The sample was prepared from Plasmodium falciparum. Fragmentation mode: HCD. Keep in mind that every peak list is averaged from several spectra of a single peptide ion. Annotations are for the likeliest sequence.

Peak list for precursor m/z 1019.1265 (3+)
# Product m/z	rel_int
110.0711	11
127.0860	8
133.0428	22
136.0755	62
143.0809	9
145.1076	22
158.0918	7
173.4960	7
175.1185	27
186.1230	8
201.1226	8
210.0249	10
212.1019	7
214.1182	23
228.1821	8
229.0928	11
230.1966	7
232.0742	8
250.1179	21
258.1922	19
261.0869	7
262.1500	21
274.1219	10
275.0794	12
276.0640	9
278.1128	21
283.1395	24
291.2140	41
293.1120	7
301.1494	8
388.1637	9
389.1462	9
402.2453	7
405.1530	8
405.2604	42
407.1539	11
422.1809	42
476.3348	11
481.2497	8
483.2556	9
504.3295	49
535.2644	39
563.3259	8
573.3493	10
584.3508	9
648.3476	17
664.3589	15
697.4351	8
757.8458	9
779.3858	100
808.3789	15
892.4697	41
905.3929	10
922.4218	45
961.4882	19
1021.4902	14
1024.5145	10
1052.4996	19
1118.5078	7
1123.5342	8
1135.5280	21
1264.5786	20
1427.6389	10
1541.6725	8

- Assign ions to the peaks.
  133.04 -> immonium C(cam), 136.08 -> immonium Y, 145.11 -> tag ion, 158.09 -> y1-NH3, 175.12 -> y1, 186.12 -> int(NV-CO), 214.12 -> int(NV), 229.09 -> int(NN), 230.20 -> a1, 232.07 -> int(C[+57.0215]A), 250.12 -> int(NY-CO), 258.19 -> b1, 262.15 -> y2, 274.12 -> int(LC[+57.0215]), 275.08 -> int(NC[+57.0215]), 276.06 -> int(C[+57.0215]D), 278.11 -> int(NY), 293.11 -> int(YE), 388.16 -> int(NC[+57.0215]I), 389.15 -> int(C[+57.0215]DL), 405.15 -> y3-NH3, 405.26 -> b2, 407.15 -> int(NYE), 422.18 -> y3, 476.33 -> a3, 504.33 -> b3, 535.26 -> y4, 648.35 -> y5, 664.36 -> b4, 779.39 -> b5, 808.38 -> y6, 892.47 -> b6, 905.39 -> y7-NH3, 922.42 -> y7, 1021.49 -> y8, 1024.51 -> a7, 1052.50 -> b7, 1118.51 -> y9-NH3, 1123.53 -> b8, 1135.53 -> y9, 1264.58 -> y10, 1427.64 -> y11, 1541.67 -> y12

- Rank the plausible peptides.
  [+144.1021]-LFVC[+57.0215]DLC[+57.0215]ANNYNYENVNC[+57.0215]ILC[+57.0215]SR
Assignment confidence: 99%

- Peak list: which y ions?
  y1, y2, y3, y4, y5, y6, y7, y8, y9, y10, y11 and y12.

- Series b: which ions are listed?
  b1, b2, b3, b4, b5, b6, b7 and b8.

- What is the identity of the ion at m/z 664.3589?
  The ion at m/z 664.3589 is b4, corresponding to the first 4 residues (LFVC), charge 1+.